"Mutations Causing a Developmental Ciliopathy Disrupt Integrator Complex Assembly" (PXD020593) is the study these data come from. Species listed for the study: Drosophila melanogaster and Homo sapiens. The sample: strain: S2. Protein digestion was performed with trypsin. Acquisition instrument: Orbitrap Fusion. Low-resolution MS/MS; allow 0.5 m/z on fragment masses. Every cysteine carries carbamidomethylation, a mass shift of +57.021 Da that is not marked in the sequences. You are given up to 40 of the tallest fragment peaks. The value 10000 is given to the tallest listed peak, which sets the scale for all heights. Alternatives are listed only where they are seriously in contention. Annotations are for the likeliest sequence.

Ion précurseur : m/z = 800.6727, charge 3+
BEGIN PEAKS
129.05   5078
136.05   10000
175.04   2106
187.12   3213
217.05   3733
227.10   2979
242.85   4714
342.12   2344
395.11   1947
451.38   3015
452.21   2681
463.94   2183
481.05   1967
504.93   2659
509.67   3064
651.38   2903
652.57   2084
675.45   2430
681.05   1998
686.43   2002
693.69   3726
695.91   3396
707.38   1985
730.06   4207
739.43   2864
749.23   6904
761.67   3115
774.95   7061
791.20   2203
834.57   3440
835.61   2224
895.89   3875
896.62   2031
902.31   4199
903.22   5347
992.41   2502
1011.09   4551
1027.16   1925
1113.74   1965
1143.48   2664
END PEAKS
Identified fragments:
- y5, 651.38
- y12(2+), 695.91
- y13(2+) +S, 739.43
- y14(2+) +A, 774.95
- y17(2+) +GNA, 895.89
- y19(2+) +TE, 1011.09
- b2 +TD, 217.05
- b4 +YT, 481.05
- y1-18, 129.05
- b10-18, 992.41
- immonium Y, 136.05
Interpretation: TDYTEGNAASATNTNTHETCNK
Assignment confidence: probable
Also possible: -
Mods: only the fixed ones
Molecular formula: C94H146N30O42S
Precursor error: +1.3 ppm
Intensity explained: 36%
Source protein: Craniofacial development protein 1 (Yeti, Q8SXI2)
Organism: Drosophila melanogaster